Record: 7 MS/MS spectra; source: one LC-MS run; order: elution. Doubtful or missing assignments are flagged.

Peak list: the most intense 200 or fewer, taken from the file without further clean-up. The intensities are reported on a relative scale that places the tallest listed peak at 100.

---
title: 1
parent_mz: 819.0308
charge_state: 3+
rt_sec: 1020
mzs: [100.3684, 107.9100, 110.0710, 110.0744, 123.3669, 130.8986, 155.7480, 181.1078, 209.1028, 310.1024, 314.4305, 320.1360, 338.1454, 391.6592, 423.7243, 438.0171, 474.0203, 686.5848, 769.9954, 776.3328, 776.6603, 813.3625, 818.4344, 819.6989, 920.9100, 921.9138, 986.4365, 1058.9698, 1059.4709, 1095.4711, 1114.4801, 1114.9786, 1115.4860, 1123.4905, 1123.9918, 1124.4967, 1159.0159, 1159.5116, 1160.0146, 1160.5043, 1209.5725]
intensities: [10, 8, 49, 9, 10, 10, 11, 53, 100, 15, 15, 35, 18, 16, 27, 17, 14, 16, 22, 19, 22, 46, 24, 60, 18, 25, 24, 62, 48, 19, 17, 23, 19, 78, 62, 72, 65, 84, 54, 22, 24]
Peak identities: none
Matches: no peptide assigned

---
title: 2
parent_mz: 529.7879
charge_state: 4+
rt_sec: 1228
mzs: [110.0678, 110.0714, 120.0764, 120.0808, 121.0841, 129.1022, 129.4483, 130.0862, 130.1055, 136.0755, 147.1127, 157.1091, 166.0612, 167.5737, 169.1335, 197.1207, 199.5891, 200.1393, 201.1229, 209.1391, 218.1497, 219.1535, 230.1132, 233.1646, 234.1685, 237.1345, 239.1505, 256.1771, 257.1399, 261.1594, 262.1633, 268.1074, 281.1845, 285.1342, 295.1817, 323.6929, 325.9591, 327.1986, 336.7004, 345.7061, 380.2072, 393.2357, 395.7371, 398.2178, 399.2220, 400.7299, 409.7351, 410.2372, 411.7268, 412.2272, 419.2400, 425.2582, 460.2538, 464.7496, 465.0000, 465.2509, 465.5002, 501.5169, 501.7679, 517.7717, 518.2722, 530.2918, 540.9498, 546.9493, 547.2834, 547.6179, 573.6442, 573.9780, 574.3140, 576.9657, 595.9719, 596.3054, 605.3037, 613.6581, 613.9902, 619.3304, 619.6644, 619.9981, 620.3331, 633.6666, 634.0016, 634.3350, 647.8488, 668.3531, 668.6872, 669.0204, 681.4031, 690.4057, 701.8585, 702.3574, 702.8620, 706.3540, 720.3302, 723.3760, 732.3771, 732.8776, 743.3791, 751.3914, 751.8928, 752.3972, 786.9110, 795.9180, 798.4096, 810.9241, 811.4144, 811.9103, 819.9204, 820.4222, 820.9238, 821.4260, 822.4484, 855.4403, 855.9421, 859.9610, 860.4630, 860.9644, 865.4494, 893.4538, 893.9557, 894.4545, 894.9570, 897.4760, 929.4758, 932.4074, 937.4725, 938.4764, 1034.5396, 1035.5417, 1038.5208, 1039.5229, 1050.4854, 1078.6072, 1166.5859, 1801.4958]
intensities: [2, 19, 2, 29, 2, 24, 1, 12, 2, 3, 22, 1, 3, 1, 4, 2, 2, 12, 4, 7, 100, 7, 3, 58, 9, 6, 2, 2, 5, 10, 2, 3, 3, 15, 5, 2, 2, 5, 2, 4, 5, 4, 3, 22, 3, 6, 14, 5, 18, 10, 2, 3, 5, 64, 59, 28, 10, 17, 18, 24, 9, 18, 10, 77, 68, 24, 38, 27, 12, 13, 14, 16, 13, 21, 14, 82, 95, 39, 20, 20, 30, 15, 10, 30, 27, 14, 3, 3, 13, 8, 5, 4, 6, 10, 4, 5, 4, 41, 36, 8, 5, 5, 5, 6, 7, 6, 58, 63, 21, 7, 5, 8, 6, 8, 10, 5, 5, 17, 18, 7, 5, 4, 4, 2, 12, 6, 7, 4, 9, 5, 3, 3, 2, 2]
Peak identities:
- 110.07: immonium H
- 120.08: immonium F
- 121.08: immonium F+i
- 129.10: y1-18
- 130.09: y1-17
- 130.11: y1-18+i
- 136.08: immonium Y
- 147.11: y1
- 200.14: y2-18
- 201.12: y2-17
- 209.14: internal-HV-28
- 218.15: y2
- 219.15: y2+i
- 230.11: internal-TQ
- 233.16: a2
- 234.17: a2+i
- 237.13: internal-HV
- 256.18: internal-VR
- 257.14: internal-FH-28
- 261.16: b2
- 262.16: b2+i
- 285.13: internal-FH
- 327.20: b5^2
- 380.21: b3-18
- 393.24: internal-HVR
- 398.22: b3
- 399.22: b3+i
- 411.73: y7^2
- 412.23: y7^2+i
- 419.24: internal-VYR
- 425.26: b7^2
- 464.75: y16^4
- 465.00: y16^4+i
- 465.25: y16^4+2i
- 465.50: y16^4+3i
- 501.52: y17^4
- 501.77: y17^4+i
- 573.64: y15^3
- 573.98: y15^3+i
- 574.31: y15^3+2i
- 619.33: y16^3
- 619.66: y16^3+i
- 620.00: y16^3+2i
- 620.33: y16^3+3i
- 633.67: b16^3
- 634.00: b16^3+i
- 634.34: b16^3+2i
- 647.85: b11^2
- 668.35: y17^3
- 668.69: y17^3+i
- 669.02: y17^3+2i
- 706.35: y6-17
- 723.38: y6
- 732.38: y13^2
- 732.88: y13^2+i
- 822.45: y7
- 859.96: y15^2
- 860.46: y15^2+i
- 860.96: y15^2+2i
- 937.47: y8
- 938.48: y8+i
- 1038.52: y9
- 1039.52: y9+i
- 1078.61: b9
- 1166.59: y10
Matches:
#1 LFHVRPVTQTDVYRADAK - high
PTMs: none | Molecular formula: C95H150N28O27 | Error: -0.0 ppm | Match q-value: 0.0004 | Organism: Homo sapiens

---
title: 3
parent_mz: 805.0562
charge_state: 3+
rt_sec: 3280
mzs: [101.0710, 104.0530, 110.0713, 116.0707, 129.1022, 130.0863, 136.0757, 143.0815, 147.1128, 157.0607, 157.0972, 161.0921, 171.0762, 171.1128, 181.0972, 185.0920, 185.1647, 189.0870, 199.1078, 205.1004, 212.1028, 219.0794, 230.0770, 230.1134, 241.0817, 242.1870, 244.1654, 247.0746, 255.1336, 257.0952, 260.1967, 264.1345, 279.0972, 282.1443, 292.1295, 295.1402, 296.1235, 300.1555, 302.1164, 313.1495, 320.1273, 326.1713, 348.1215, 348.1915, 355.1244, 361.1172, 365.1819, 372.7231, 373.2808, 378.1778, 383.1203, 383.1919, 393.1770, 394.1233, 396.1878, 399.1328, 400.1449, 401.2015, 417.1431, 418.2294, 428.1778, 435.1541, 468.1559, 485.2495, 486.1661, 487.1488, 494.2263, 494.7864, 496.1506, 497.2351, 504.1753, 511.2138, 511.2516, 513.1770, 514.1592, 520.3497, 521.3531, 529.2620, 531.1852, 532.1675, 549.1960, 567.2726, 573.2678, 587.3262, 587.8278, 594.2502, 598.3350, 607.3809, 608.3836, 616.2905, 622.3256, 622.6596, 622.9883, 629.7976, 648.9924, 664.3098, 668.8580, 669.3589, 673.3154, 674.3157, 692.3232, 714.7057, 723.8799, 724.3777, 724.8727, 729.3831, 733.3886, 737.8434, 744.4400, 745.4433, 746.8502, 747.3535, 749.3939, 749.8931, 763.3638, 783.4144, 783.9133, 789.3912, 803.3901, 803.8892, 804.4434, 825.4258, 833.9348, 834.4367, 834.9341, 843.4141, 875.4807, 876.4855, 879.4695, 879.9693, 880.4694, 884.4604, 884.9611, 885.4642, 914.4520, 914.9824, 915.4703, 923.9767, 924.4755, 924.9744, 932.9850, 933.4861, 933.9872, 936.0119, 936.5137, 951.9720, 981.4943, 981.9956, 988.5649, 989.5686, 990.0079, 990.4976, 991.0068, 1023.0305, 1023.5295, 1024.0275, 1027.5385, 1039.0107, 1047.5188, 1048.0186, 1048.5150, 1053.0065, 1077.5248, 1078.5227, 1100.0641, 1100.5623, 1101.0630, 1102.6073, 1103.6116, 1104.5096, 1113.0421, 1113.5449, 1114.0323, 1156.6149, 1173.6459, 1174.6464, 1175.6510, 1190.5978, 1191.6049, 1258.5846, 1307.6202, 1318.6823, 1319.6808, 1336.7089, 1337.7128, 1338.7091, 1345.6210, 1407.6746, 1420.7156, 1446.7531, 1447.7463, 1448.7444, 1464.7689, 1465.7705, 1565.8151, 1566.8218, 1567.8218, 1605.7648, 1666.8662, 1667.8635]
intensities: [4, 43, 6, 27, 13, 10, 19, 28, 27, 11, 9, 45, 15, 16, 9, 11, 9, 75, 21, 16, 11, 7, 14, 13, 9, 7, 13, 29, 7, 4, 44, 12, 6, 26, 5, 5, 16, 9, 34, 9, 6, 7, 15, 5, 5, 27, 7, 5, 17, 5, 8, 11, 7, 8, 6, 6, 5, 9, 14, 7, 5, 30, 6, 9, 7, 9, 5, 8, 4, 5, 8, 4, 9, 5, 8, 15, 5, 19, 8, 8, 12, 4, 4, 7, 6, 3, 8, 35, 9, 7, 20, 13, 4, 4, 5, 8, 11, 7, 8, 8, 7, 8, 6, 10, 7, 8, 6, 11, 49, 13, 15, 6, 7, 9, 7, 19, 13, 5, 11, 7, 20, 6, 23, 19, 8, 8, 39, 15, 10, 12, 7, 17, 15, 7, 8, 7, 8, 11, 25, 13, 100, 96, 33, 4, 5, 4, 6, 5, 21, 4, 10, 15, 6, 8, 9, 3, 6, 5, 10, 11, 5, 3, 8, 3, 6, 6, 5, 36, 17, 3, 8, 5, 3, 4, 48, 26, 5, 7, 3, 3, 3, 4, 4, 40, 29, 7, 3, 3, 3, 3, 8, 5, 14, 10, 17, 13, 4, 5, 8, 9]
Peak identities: none
Matches: no reliable match

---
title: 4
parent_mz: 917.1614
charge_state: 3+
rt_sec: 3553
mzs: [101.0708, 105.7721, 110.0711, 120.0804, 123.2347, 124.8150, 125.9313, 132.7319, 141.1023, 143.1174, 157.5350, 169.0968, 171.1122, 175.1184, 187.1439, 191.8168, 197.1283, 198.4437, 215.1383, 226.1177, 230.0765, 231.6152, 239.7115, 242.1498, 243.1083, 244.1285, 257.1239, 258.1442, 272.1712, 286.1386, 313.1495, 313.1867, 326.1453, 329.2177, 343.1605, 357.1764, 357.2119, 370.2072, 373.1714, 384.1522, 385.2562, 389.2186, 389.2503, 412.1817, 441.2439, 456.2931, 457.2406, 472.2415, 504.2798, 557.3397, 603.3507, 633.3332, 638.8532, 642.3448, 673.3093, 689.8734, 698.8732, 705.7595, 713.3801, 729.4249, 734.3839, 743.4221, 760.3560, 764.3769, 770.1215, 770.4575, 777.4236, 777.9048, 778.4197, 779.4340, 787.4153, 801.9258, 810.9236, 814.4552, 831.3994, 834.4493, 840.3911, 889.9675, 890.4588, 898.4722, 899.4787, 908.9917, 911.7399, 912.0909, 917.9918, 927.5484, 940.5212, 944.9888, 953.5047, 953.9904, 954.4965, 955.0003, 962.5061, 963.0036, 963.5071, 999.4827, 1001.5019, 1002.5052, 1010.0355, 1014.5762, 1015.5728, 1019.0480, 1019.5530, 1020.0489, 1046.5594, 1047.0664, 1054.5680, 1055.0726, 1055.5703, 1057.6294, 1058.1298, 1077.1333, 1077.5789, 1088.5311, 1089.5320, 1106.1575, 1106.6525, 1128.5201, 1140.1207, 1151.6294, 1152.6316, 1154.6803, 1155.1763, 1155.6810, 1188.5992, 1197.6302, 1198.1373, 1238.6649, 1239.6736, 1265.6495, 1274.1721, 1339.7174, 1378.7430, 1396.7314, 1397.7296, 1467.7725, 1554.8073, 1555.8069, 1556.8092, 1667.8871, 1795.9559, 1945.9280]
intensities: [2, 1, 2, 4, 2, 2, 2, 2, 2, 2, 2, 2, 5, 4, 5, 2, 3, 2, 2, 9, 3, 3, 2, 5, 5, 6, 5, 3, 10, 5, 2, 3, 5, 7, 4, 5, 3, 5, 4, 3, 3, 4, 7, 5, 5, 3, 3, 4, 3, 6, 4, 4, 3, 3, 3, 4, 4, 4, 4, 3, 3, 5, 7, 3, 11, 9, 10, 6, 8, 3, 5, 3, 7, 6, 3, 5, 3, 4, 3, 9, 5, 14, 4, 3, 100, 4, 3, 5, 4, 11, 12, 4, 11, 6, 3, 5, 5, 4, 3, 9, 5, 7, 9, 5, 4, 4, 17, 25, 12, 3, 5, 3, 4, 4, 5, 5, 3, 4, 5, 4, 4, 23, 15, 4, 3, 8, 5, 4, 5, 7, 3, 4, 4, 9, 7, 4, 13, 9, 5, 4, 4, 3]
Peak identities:
- 101.07: immonium Q
- 110.07: immonium H
- 143.12: internal-GL-28
- 169.10: b2-18
- 171.11: internal-GL
- 175.12: y1
- 226.12: b3-18
- 242.15: internal-IQ
- 244.13: b3
- 257.12: internal-QQ
- 258.14: internal-SGL
- 272.17: y2
- 286.14: internal-GLD
- 313.19: internal-AIQ
- 326.15: internal-TSH
- 329.22: a4
- 343.16: internal-GLDG
- 357.18: internal-DGIA
- 357.21: b4
- 370.21: internal-IQQ
- 373.17: internal-SGLD
- 385.26: y3
- 441.24: internal-AIQQ
- 456.29: y4
- 457.24: internal-QQIS
- 472.24: b5
- 557.34: y5
- 642.34: b7
- 689.87: y13-18^2
- 698.87: y13^2
- 713.38: b8
- 734.38: y14^2
- 743.42: y6
- 777.90: y15^2
- 814.46: y7
- 834.45: y16^2
- 889.97: y17-17^2
- 898.47: y17^2
- 927.55: y8
- 953.50: y18-18^2
- 953.99: y18-17^2
- 954.50: y18-17^2+i
- 955.00: y18-17^2+2i
- 962.51: y18^2
- 963.00: y18^2+i
- 963.51: y18^2+2i
- 1010.04: y19-18^2
- 1014.58: y9
- 1015.57: y9+i
- 1019.05: y19^2
- 1019.55: y19^2+i
- 1020.05: y19^2+2i
- 1054.57: y20^2
- 1055.07: y20^2+i
- 1055.57: y20^2+2i
- 1151.63: y10
- 1152.63: y10+i
- 1238.66: y11
- 1239.67: y11+i
- 1339.72: y12
- 1378.74: y13-18
- 1396.73: y13
- 1397.73: y13+i
- 1467.77: y14
- 1554.81: y15
- 1555.81: y15+i
- 1556.81: y15+2i
- 1667.89: y16
- 1795.96: y17
Matches:
#1 VSGLDGIAIQQISAGTSHSLAWTALPR - high
PTMs: none | Molecular formula: C121H197N35O38 | Error: +2.4 ppm | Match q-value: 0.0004 | Organism: Homo sapiens

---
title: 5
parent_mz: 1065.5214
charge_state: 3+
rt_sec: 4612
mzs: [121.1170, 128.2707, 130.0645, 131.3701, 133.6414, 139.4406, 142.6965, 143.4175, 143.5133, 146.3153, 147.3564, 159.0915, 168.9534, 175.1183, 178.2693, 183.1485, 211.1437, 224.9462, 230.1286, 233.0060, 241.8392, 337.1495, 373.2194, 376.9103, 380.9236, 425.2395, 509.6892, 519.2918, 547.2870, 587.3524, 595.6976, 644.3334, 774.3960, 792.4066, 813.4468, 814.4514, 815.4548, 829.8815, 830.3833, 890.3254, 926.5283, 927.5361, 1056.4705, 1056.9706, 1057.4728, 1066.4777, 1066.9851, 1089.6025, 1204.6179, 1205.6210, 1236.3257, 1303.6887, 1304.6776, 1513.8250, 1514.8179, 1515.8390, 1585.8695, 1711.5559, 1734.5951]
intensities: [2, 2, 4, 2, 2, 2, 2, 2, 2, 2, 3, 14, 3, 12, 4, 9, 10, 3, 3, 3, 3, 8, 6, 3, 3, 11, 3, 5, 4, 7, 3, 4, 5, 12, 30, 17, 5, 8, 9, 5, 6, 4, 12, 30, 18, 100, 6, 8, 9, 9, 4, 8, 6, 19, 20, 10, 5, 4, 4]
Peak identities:
- 159.09: immonium W
- 175.12: y1
- 183.15: internal-PL-28
- 211.14: internal-PL
- 337.15: b3-17
- 373.22: y3
- 425.24: internal-PLVD
- 547.29: b5-17
- 587.35: y5
- 644.33: b6-17
- 774.40: b7-18
- 792.41: b7
- 813.45: y7
- 814.45: y7+i
- 815.45: y7+2i
- 926.53: y8
- 927.54: y8+i
- 1089.60: y9
- 1204.62: y10
- 1205.62: y10+i
- 1303.69: y11
- 1513.83: y13
- 1514.82: y13+i
Matches:
#1 QPQPLPMPC[Carbamidomethyl]TGGC[Carbamidomethyl]WAPLVDYLPETITPR - fairly high
PTMs: carbamidomethylation on C9 and carbamidomethylation on C13 | Molecular formula: C143H220N36O41S3 | Error: +0.8 ppm | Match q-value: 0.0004 | Organism: Homo sapiens

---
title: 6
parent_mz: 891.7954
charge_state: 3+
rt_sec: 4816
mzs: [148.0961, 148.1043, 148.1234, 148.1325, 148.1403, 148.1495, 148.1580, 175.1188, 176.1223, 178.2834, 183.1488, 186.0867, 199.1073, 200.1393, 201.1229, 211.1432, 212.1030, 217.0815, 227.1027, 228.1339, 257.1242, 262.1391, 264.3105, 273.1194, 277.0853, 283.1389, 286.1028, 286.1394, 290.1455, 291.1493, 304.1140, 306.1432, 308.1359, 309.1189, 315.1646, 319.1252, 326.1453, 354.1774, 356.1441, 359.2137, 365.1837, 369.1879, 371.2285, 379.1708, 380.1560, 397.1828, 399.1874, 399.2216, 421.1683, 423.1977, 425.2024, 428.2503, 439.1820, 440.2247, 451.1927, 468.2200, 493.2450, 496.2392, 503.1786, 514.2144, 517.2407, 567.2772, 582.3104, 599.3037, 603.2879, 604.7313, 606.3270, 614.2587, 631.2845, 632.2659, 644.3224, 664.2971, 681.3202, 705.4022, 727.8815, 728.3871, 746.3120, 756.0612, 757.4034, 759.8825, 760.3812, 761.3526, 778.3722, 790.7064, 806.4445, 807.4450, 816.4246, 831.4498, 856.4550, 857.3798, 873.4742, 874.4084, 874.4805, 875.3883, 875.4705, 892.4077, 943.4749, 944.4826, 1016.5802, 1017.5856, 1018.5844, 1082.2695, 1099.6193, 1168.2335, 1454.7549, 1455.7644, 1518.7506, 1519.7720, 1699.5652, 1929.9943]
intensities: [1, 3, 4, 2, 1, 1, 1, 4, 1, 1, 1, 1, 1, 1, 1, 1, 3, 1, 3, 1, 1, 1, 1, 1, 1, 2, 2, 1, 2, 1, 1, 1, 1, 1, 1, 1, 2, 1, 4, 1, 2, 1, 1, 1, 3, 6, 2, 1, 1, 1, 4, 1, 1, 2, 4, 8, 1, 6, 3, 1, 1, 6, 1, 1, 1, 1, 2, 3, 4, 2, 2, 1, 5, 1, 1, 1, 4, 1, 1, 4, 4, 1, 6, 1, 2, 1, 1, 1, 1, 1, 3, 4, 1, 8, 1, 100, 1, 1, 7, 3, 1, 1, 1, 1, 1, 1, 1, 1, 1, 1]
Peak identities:
- 217.08: b2
- 286.10: b3-18
- 304.11: b3
- 365.18: y3
- 399.19: b4-18
- 493.25: y4
- 514.21: b5-17
- 582.31: y10^2
- 606.33: y5
- 644.32: b6
- 705.40: y6
- 727.88: y13-64^2
- 728.39: y13-64^2+i
- 757.40: b7
- 759.88: y13^2
- 760.38: y13^2+i
- 806.44: y7
- 807.45: y7+i
- 816.42: y14^2
- 943.47: b9
- 944.48: b9+i
- 1016.58: y9
- 1017.59: y9+i
- 1018.58: y9+2i
- 1099.62: y10-64
- 1454.75: y13-64
- 1455.76: y13-64+i
- 1518.75: y13
Matches:
#1 TDSINILADVLPEEM[Oxidation]PITVLQSMK - high
PTMs: oxidation on M15 | Molecular formula: C116H197N27O40S2 | Error: -0.3 ppm | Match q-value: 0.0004 | Organism: Homo sapiens

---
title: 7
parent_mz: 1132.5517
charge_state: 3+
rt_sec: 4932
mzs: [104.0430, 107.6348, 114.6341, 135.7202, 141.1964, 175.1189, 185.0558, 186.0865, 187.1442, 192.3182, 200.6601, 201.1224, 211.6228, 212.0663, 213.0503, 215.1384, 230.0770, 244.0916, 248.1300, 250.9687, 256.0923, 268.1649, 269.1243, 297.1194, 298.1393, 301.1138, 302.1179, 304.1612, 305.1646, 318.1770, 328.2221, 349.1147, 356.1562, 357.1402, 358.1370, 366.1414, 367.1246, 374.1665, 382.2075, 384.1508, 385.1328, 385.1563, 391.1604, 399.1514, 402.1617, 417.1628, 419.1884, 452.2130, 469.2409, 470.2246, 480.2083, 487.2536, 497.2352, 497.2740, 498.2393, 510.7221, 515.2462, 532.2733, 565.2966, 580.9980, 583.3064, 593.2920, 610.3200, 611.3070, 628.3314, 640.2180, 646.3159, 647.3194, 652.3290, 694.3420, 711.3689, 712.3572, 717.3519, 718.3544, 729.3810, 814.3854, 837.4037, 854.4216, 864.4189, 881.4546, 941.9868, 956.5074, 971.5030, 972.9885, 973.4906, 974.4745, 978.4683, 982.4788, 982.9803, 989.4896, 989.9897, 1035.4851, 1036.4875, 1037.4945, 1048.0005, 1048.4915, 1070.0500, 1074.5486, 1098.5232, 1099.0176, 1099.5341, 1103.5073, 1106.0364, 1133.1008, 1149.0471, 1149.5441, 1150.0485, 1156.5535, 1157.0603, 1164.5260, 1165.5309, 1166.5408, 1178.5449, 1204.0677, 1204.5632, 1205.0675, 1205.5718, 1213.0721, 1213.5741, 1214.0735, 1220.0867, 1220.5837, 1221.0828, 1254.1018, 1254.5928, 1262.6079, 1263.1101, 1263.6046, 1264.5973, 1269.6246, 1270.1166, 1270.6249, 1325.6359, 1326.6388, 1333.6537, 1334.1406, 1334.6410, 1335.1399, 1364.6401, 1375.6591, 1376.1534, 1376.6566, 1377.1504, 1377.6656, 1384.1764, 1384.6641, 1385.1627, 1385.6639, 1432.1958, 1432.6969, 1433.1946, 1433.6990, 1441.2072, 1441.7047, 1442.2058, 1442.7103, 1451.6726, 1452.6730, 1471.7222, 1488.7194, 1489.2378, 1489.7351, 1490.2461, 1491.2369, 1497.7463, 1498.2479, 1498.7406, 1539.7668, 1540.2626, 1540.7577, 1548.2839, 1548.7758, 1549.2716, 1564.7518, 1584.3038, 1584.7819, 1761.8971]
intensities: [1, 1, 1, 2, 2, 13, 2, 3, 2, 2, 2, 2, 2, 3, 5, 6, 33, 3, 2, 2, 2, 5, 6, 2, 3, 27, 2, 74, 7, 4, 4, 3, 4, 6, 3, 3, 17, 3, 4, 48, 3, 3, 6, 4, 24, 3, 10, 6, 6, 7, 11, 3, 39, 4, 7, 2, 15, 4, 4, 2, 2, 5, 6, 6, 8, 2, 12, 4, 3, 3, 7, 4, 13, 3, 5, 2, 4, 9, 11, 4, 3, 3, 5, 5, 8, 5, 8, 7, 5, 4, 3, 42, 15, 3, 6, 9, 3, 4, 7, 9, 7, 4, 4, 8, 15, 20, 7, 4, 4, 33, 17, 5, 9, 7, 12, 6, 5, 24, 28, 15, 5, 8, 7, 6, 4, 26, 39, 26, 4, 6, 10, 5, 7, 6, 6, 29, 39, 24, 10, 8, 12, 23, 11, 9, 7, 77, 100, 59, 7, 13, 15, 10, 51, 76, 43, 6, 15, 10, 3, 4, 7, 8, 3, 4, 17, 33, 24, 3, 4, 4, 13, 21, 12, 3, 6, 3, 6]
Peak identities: none
Matches: unknown

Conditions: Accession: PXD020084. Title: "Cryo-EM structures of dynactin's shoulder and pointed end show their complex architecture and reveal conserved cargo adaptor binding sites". Sample organism: Homo sapiens. Experimental condition: run type: fraction series; material: purified dynactin complex from brain; treatment: BS3 crosslinking; dose: 1.5 mM BS3; time: 2 hours crosslinking at 4 °C; extract: peptide size exclusion crosslink enrichment; fraction: SEC fraction 10. Enzyme used for proteolysis: trypsin. Run on Orbitrap Fusion Lumos.